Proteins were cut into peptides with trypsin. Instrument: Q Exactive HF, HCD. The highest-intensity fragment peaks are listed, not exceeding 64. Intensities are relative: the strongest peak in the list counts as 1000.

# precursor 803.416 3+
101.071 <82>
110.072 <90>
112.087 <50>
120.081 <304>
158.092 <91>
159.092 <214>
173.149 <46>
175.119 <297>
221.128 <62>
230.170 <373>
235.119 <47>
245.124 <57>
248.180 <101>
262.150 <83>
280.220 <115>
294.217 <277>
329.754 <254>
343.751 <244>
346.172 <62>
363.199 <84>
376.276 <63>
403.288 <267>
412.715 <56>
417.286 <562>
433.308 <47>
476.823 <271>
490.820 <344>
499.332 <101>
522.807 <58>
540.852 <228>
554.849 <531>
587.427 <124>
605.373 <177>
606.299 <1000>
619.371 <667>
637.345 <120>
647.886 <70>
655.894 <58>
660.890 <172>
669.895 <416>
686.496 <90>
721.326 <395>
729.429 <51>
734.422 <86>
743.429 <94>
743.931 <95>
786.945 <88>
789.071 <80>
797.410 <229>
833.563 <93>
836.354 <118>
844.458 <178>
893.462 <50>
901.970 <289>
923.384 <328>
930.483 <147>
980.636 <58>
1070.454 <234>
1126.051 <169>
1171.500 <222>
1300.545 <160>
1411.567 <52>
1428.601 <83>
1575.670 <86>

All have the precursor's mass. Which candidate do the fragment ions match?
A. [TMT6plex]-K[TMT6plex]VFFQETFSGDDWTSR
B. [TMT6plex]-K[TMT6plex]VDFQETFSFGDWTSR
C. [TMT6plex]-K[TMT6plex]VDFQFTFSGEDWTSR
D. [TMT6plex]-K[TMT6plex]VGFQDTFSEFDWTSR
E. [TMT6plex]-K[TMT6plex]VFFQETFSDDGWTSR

Answer: E
Matched b and y ions stand at 24 for A, 10 for B, 8 for C, 8 for D and 28 for E.

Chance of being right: 0.99
Marked peaks: 175.12 = y1 | 262.15 = y2 | 363.20 = y3 | 606.30 = y5 | 721.33 = y6 | 836.35 = y7 | 923.38 = y8 | 1070.45 = y9 | 1171.50 = y10 | 1300.55 = y11 | 1428.60 = y12 | 1575.67 = y13 | 587.43 = b1 | 294.22 = b1^2 | 686.50 = b2 | 343.75 = b2^2 | 833.56 = b3 | 417.29 = b3^2 | 980.64 = b4 | 490.82 = b4^2 | 554.85 = b5^2 | 619.37 = b6^2 | 669.90 = b7^2 | 743.43 = b8^2 | 786.95 = b9^2 | 844.46 = b10^2 | 901.97 = b11^2 | 930.48 = b12^2 | 158.09 = y1-NH3 | 245.12 = y2-NH3 | 346.17 = y3-NH3 | 1411.57 = y12-NH3 | 660.89 = b7-H2O^2 | 734.42 = b8-H2O^2 | 893.46 = b11-NH3^2 | 797.41 = precursor-H2O^3 | 101.07 = imm Q | 112.09 = imm R-NH3 | 120.08 = imm F | 159.09 = imm W | 230.17 = cleaved tag | 743.93 = b8^2 13C